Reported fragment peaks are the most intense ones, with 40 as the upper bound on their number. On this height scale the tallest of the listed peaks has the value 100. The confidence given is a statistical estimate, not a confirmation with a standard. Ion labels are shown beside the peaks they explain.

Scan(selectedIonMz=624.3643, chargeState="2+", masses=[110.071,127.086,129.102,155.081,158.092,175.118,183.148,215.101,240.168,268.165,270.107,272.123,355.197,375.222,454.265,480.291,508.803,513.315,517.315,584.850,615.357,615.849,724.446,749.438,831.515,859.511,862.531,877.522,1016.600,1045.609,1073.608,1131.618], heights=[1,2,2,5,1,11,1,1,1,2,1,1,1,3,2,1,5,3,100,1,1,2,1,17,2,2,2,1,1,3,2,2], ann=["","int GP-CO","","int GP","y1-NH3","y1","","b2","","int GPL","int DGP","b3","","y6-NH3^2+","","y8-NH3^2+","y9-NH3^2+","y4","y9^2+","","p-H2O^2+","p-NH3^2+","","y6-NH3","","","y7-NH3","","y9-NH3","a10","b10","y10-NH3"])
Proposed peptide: VDGPLPRPQLR (confidence 80%); alternatively anything else (confidence 20%)

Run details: Protease: trypsin.